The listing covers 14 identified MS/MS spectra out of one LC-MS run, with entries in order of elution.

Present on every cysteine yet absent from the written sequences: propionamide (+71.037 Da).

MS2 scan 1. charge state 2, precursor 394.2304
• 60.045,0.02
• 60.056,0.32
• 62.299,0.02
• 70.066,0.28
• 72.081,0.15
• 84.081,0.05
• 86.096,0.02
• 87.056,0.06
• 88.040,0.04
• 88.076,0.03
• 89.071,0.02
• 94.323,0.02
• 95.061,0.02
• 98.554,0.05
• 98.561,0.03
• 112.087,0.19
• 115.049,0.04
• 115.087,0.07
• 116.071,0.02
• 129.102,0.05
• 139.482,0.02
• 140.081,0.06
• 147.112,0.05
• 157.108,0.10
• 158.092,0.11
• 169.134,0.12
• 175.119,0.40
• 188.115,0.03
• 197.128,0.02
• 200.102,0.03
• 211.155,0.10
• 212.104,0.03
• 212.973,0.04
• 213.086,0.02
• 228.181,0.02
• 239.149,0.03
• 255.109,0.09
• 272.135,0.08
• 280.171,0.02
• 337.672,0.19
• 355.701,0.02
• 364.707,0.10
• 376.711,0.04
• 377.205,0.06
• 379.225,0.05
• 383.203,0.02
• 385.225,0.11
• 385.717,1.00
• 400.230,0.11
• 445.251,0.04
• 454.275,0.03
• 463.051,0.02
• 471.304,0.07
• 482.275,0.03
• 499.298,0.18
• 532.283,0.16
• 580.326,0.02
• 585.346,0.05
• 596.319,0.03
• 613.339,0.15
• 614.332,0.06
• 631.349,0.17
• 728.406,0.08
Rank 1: RVSGVNR
Match confidence: 99%
Protein: NADH dehydrogenase [ubiquinone] 1 alpha subcomplex subunit 1 (NDUFA1, Q02377)
Order taken from the database: none
Explained peaks: y1 175.12, y4 445.25, y5 532.28, y6 631.35, b4 400.23, b5 499.30, b6 613.34, y1-H2O 157.11, y1-NH3 158.09, y2-NH3 272.14, b2-NH3 239.15, b4-NH3 383.20, b5-NH3 482.28, b6-NH3 596.32, a2 228.18, a5 471.30, a6 585.35, precursor-H2O 2+ 385.23, precursor-NH3 2+ 385.72, S immonium 60.05, V immonium 72.08, N immonium 87.06, R-NH3 immonium 112.09

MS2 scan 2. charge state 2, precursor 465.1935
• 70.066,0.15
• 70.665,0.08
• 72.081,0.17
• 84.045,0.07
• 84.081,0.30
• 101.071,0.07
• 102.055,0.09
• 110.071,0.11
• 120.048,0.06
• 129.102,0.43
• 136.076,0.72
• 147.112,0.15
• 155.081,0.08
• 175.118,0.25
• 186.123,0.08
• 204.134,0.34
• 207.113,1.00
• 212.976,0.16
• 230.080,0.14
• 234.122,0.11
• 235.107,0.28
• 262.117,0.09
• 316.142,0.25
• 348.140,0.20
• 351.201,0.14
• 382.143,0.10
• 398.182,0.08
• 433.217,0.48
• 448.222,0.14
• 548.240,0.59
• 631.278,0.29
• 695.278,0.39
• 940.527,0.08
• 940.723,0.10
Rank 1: AYM[+15.9949]DGSNR
Match confidence: 99%
Protein: Low-density lipoprotein receptor-related protein 2 (LRP2, F1N6H1)
Order taken from the database: A1-Y2, G5-N7
Explained peaks: y1 175.12, y4 433.22, y5 548.24, y6 695.28, y6 2+ 348.14, b2 235.11, b3 382.14, y6-CH4SO 631.28, y6-CH4SO 2+ 316.14, a2 207.11, Y immonium 136.08

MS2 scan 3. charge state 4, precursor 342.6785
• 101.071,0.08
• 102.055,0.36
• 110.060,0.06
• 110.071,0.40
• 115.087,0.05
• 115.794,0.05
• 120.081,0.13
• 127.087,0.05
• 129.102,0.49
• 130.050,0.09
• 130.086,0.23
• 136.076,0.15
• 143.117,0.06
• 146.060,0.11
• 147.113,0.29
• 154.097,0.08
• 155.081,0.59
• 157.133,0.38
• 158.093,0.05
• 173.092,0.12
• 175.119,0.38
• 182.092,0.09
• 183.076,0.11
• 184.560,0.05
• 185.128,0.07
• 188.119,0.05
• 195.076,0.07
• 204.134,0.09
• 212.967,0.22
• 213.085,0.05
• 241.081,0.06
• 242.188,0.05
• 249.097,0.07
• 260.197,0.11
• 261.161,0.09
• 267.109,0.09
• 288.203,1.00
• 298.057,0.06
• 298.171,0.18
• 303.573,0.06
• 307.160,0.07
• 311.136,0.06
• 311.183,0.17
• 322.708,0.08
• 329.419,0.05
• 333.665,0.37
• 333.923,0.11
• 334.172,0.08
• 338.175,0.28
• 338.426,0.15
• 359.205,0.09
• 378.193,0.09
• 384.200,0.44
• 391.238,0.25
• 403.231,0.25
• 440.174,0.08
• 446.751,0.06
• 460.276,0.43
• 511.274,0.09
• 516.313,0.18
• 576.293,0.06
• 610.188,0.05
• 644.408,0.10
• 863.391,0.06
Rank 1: QAEEEHKIDLR
Match confidence: 99%
Protein: COMTD1 protein (COMTD1, A4IFU3)
Order taken from the database: Q1-E5
Explained peaks: y1 175.12, y2 288.20, y3 403.23, y4 516.31, y5 644.41, y5 2+ 322.71, y6 2+ 391.24, y6 3+ 261.16, y1-NH3 158.09, y7-H2O 2+ 446.75, y8-H2O 2+ 511.27, y9-NH3 2+ 576.29, b2-H2O 182.09, b2-NH3 183.08, b3-H2O 311.14, b4-H2O 440.17, a1 101.07, precursor-H2O 4+ 338.18, E immonium 102.06, H immonium 110.07, precursor-H2O 4+ M+1 338.43

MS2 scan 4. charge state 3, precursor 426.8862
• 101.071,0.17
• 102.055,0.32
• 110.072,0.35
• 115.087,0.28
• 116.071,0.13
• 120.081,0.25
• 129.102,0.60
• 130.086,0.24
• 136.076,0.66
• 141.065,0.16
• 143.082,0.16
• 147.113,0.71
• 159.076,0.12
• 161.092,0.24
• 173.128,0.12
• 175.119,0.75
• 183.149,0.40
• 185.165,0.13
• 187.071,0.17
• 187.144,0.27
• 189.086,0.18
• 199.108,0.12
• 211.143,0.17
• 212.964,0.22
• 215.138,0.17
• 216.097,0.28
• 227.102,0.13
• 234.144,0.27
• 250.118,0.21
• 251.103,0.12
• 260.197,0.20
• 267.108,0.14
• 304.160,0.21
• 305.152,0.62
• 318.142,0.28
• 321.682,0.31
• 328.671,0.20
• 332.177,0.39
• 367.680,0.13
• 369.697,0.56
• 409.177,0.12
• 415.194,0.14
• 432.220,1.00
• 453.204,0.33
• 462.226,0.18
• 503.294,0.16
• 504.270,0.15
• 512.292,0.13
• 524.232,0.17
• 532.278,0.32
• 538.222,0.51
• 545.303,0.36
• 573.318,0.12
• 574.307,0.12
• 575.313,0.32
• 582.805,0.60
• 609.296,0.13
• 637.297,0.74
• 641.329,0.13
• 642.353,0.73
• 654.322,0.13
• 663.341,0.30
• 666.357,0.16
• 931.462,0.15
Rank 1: AAEHEVPLQER
Match confidence: 99%
Protein: RAB11-binding protein RELCH (RELCH, A0A3Q1M6S1)
Order taken from the database: none
Explained peaks: y1 175.12, y2 304.16, y3 432.22, y4 545.30, y5 642.35, y5 2+ 321.68, y8 2+ 504.27, b2 143.08, b4 409.18, b5 538.22, b6 637.30, b7 2+ 367.68, y3-NH3 415.19, a2 115.09, a6 609.30, Q immonium 101.07, E immonium 102.06, H immonium 110.07

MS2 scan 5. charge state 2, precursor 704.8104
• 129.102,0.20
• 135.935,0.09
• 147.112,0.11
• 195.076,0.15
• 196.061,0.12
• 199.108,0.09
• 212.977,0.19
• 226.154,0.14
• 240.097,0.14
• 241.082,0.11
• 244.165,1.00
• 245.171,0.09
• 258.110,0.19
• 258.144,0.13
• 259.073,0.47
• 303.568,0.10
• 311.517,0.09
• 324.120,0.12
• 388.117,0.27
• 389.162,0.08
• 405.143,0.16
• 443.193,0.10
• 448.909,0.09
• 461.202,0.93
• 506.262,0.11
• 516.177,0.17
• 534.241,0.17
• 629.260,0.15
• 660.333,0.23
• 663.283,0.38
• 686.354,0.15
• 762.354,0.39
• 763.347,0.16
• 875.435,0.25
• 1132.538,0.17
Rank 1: EM[+15.9949]EQIVEEEEK
Match confidence: 99%
Protein: Harmonin (USH1C, Q3MHQ0)
Order taken from the database: E1-M2, E3-Q4
Explained peaks: y1 147.11, y4 534.24, y5 663.28, y6 762.35, y7 875.44, y9 1132.54, y1-H2O 129.10, y2-H2O 258.14, b2-H2O 259.07, b3-H2O 388.12, b4-H2O 516.18, b5-H2O 629.26, int(M[+15.9949]EQ) 405.14

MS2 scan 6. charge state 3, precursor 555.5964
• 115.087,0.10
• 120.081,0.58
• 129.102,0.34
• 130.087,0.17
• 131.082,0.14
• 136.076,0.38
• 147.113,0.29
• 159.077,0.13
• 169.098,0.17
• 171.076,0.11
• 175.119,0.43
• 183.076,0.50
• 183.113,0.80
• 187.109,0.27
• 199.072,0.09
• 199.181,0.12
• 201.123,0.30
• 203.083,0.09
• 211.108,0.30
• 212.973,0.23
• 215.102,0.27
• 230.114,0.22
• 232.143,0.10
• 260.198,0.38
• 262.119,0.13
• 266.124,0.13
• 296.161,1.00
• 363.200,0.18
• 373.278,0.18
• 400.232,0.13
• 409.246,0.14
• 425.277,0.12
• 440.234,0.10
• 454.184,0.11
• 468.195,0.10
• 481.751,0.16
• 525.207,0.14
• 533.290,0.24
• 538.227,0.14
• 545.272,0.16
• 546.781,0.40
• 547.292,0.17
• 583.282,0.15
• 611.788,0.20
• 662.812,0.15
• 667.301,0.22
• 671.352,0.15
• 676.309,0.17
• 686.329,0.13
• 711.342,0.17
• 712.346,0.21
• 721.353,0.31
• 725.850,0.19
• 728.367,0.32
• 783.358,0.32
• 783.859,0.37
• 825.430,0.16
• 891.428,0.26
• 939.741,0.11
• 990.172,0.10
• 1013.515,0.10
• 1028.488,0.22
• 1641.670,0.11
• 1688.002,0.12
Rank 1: VDVEGHHYGPSSPQR
Match confidence: 99%
Protein: Glycerophosphocholine choline phosphodiesterase ENPP6 (ENPP6, F1N5C8)
Order taken from the database: P10-S12, P13-Q14
Explained peaks: y1 175.12, y3 400.23, y6 671.35, y7 728.37, y8 891.43, y9 1028.49, y10 2+ 583.28, y11 2+ 611.79, y12 2+ 676.31, y13 2+ 725.85, y14 2+ 783.36, b2 215.10, y7-NH3 711.34, y12-H2O 2+ 667.30, b3-H2O 296.16, a2 187.11, Y immonium 136.08, y14 2+ M+1 783.86

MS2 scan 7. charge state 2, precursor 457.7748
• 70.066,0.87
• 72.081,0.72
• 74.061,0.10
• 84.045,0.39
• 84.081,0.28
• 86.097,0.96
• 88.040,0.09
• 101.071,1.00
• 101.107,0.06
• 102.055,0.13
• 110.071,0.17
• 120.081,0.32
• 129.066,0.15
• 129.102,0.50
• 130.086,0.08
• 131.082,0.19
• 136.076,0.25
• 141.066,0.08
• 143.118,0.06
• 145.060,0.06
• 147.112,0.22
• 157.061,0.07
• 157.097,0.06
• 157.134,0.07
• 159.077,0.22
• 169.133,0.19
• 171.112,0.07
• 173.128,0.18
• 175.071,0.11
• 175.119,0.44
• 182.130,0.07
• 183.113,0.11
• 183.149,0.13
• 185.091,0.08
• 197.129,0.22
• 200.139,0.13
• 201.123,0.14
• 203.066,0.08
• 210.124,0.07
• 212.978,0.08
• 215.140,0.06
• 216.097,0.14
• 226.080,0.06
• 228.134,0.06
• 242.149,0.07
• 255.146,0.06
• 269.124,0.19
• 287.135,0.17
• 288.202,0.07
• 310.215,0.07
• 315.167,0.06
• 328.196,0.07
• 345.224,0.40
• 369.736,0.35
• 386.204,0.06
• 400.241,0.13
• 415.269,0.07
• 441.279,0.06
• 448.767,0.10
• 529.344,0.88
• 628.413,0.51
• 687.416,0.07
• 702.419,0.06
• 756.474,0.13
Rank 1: ASQVAIGIR
Match confidence: 99%
Protein: Scinderin (SCIN, Q28046)
Order taken from the database: A1-S2, A5-I6
Explained peaks: y1 175.12, y2 288.20, y3 345.22, y5 529.34, y6 628.41, y7 756.47, b2 159.08, b3 287.14, b4 386.20, y3-NH3 328.20, y4-NH3 441.28, b2-H2O 141.07, b3-H2O 269.12, a2 131.08, precursor-H2O 2+ 448.77, int(VA-CO) 143.12, int(VA) 171.11, int(QV-CO) 200.14, int(SQ) 216.10, int(QV) 228.13, int(AIG) 242.15, int(SQV) 315.17, V immonium 72.08, Q-NH3 immonium 84.05, L/I immonium 86.10, Q immonium 101.07

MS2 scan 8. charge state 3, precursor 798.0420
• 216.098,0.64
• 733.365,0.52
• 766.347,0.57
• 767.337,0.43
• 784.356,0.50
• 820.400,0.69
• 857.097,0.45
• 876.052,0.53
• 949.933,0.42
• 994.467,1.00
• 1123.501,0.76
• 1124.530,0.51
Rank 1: SQNSPQAAPTSSLESSSSIEQEK
Match confidence: 90%
Protein: SET binding factor 2 (SBF2, A0A3Q1ML04)
Order taken from the database: S1-Q2, N3-A8, P9-L13, S18-K23
Explained peaks: y6 733.37, y7 820.40, y9 994.47, y10 1123.50, b2 216.10, b8 784.36, b8-H2O 766.35, b8-NH3 767.34

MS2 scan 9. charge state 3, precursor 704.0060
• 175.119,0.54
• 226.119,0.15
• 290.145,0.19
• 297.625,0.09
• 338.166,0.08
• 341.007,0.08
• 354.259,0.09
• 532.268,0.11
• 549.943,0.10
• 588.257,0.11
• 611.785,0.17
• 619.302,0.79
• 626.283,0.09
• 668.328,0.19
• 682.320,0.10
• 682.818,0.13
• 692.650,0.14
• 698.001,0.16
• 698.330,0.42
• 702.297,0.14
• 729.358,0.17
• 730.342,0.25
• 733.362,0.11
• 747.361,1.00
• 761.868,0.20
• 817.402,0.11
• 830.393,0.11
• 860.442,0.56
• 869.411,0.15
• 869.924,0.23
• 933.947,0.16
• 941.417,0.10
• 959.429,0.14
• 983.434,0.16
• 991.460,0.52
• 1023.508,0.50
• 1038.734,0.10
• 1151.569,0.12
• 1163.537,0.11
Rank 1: KDESQGGKEQYLQSIEDR
Match confidence: 99%
Order taken from the database: S4-Q5, I15-E16
Explained peaks: y1 175.12, y2 290.15, y4 532.27, y5 619.30, y6 747.36, y7 860.44, y8 1023.51, y9 1151.57, y12 2+ 733.36, y13 2+ 761.87, y15 2+ 869.41, y16 2+ 933.95, y17 2+ 991.46, b5 588.26, b7 702.30, b8 830.39, b9 959.43, b12 2+ 682.32, y6-H2O 729.36, y6-NH3 730.34, y14-NH3 2+ 817.40, b2-H2O 226.12, b9-H2O 941.42, precursor-H2O 3+ 698.00, precursor-NH3 3+ 698.33, b12 2+ M+1 682.82

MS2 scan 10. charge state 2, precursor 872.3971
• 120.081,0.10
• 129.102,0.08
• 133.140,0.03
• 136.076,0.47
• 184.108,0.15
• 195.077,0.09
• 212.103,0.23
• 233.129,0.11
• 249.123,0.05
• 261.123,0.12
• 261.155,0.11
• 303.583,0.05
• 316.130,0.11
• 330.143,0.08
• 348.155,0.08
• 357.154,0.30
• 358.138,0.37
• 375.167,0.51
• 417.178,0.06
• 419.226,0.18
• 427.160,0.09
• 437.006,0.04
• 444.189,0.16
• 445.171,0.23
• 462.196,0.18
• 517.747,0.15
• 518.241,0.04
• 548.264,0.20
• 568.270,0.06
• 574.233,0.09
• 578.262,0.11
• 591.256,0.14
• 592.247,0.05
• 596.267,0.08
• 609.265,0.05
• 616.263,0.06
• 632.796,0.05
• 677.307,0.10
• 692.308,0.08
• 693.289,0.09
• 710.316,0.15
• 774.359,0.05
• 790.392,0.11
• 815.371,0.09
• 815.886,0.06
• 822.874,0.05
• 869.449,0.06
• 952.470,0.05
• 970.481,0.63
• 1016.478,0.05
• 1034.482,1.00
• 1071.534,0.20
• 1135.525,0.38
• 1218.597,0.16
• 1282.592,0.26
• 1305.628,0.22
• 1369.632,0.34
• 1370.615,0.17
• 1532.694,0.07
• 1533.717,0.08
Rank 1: NPYSFTPM[+15.9949]LEEGTGGK
Match confidence: 99%
Protein: Pyridine nucleotide-disulfide oxidoreductase domain-containing protein 2 (PYROXD2, Q3MHH6)
Order taken from the database: P7-M8, G12-T13, G14-K16
Explained peaks: y3 261.16, y5 419.23, y6 548.26, y7 677.31, y8 790.39, y10 1034.48, y10 2+ 517.75, y11 1135.53, y11 2+ 568.27, y12 1282.59, y13 1369.63, y14 1532.69, y15 2+ 815.37, b2 212.10, b3 375.17, b4 462.20, b5 609.27, b6 710.32, y1-H2O 129.10, y10-CH4SO 970.48, y10-H2O 1016.48, y11-CH4SO 1071.53, y12-CH4SO 1218.60, y12-H2O 2+ 632.80, y13-CH4SO 1305.63, b2-NH3 195.08, b3-H2O 357.15, b3-NH3 358.14, b4-H2O 444.19, b4-NH3 445.17, b5-H2O 591.26, b5-NH3 592.25, b6-H2O 692.31, b6-NH3 693.29, a2 184.11, int(PY-CO) 233.13, int(FT) 249.12, int(PY) 261.12, int(PYS-H2O) 330.14, int(PYS) 348.16, int(PYSFT) 596.27, int(PM[+15.9949]LEE) 616.26, F immonium 120.08, Y immonium 136.08

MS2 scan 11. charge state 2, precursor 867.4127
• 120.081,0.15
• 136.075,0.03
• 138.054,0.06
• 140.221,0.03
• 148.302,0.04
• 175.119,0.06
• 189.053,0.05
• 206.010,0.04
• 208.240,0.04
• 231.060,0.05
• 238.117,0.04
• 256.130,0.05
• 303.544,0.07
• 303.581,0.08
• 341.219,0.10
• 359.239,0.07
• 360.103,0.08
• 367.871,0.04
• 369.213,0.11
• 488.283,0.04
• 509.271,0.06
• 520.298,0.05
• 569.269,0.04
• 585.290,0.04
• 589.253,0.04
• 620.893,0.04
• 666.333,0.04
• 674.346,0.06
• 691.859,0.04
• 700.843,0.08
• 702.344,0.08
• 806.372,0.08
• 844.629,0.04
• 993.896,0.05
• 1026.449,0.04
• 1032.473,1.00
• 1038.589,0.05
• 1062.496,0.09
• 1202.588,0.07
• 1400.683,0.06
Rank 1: ADFPTGIPECGTDALR
Match confidence: 90%
Protein: Valine--tRNA ligase (VARS1, E1BLV6)
Order taken from the database: A1-F3, P4-T5, P8-E9, C10-D13, A14-L15
Explained peaks: y1 175.12, y3 359.24, y7 806.37, y9 1032.47, y11 1202.59, y13 1400.68, y13 2+ 700.84, b6 589.25, b7 702.34, a7 674.35, int(PTG-H2O) 238.12, int(PTG) 256.13, int(PTGI) 369.21, F immonium 120.08

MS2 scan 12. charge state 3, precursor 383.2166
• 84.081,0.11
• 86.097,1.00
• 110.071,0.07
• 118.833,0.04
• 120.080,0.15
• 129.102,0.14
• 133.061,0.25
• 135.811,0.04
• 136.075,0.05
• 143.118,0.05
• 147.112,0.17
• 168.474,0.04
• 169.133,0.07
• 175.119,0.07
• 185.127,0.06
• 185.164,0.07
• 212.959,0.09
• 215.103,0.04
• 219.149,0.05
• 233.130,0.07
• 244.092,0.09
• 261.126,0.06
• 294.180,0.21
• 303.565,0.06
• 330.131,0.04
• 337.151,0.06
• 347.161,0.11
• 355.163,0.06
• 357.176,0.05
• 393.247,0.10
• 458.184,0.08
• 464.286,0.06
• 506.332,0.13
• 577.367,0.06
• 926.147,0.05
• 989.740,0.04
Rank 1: VDDQIAIVFK
Match confidence: 99%
Protein: Serine/threonine-protein phosphatase 2A activator (PTPA, Q2KJ44)
Order taken from the database: V1-D2
Explained peaks: y1 147.11, y2 294.18, y3 393.25, y4 506.33, y5 577.37, b2 215.10, b3 330.13, b4 458.18, y1-H2O 129.10, int(IA) 185.13, int(DQ) 244.09, int(DQI) 357.18, K-NH3 immonium 84.08, L/I immonium 86.10, F immonium 120.08

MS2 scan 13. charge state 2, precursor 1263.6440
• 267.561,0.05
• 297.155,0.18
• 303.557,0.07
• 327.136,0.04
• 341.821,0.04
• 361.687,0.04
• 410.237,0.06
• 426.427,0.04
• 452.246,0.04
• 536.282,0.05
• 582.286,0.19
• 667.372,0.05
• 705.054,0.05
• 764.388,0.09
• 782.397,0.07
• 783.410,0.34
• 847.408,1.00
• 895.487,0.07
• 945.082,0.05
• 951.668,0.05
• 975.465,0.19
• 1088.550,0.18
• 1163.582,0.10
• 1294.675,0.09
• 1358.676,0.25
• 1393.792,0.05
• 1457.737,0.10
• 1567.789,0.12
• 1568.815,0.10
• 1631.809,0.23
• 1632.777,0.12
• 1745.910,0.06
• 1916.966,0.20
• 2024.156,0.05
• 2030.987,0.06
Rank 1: LSPAQLGDICVGNVLQPGAGATM[+15.9949]AR
Match confidence: 90%
Protein: Acetyl-CoA acyltransferase 1 (ACAA1, Q3ZC41)
Order taken from the database: L1-S2, P3-G7, G12-V14, P17-R25
Explained peaks: y9 847.41, y10 975.47, y11 1088.55, y14 1358.68, y15 1457.74, y16 1631.81, y23 2+ 1163.58, b7 667.37, b8 782.40, b9 895.49, y9-CH4SO 783.41, y14-CH4SO 1294.68, y16-CH4SO 1567.79, b8-H2O 764.39, int(PAQ) 297.16, int(PAQL) 410.24, int(PAQLGD) 582.29

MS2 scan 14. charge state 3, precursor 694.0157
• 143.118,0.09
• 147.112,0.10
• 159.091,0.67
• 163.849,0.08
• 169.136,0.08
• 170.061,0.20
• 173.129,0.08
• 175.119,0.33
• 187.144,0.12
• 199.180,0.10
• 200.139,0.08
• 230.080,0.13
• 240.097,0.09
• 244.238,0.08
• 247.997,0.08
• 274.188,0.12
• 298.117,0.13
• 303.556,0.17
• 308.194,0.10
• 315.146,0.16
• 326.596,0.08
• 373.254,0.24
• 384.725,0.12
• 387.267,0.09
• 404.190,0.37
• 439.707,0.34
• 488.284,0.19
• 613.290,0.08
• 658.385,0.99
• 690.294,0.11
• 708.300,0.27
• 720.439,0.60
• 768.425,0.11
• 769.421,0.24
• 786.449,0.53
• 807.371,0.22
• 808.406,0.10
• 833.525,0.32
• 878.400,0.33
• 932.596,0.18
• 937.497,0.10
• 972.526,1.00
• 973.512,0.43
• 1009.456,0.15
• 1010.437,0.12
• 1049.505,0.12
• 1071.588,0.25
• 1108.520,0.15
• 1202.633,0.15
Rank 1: YM[+15.9949]GSGPVVAMVWQGLDVVR
Match confidence: 99%
Protein: Nucleoside diphosphate kinase (NME3, A5PK70)
Order taken from the database: Y1-V7, G14-L15
Explained peaks: y1 175.12, y2 274.19, y3 373.25, y4 488.28, y6 658.39, y7 786.45, y8 972.53, y9 1071.59, y10 1202.63, b7 708.30, b8 807.37, b9 878.40, b10 1009.46, b11 1108.52, y7-H2O 768.43, y7-NH3 769.42, y7-H2O 2+ 384.73, b7-H2O 690.29, int(WQ) 315.15, W immonium 159.09

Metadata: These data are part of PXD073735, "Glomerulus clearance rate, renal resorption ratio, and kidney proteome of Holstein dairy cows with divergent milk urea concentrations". This sample is of Bos taurus origin. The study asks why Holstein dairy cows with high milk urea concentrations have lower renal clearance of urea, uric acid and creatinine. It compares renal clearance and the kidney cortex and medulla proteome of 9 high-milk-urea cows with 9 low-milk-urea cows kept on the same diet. The sample was digested using trypsin. Data were collected on Q Exactive HF.